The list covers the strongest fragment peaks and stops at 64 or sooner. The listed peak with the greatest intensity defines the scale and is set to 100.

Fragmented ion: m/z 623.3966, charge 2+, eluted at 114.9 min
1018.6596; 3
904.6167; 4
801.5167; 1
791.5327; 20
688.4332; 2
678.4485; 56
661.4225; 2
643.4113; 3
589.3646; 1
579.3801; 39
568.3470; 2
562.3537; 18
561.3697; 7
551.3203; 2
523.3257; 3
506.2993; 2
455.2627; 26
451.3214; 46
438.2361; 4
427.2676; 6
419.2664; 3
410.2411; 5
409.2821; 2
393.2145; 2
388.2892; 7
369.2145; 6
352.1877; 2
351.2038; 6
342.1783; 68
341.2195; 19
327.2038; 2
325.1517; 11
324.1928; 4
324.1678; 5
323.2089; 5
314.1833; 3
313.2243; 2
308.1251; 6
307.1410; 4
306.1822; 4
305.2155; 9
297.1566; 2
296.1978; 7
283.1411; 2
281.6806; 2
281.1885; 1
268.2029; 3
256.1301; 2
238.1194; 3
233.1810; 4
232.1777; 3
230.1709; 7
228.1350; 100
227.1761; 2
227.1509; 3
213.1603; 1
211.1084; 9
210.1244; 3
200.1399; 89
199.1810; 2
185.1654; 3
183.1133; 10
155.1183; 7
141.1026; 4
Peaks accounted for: 185.17 internal-IV-CO, 199.18 internal-LI-CO, 200.14 a2, 210.12 b2-H2O, 211.11 b2-NH3, 213.16 internal-IV, 227.18 internal-LI, 228.14 b2, 305.22 cleaved tag, 314.18 a3, 324.17 b3-H2O, 325.15 b3-NH3, 341.22 internal-INL, 342.18 b3, 427.27 a4, 438.24 b4-NH3, 451.32 y1, 455.26 b4, 551.32 b5-NH3, 561.37 y2-H2O, 562.35 y2-NH3, 568.35 b5, 579.38 y2, 661.42 y3-NH3, 678.45 y3, 791.53 y4, 904.62 y5, 1018.66 y6
Peptide: NINLIVQK[+304.2071], 99%
Elemental formula: C50[13C]7H101N13[15N]2O15 | Calculated mass: 1244.7777 Da | Precursor error: +0.8 ppm | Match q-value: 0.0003 | Precursor neutral mass: 1244.779 Da | Stretches of unproven order: N1-I2

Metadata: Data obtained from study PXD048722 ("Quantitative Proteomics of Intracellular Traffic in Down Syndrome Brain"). The origin of the sample is Mus musculus. Recorded for this sample: strain: Ts65Dn x B6C3F1 offspring; material: cerebral cortex synaptic fraction; extract: Triton-insoluble synaptic fraction. The peptides result from digestion with trypsin. Instrument | Orbitrap Fusion.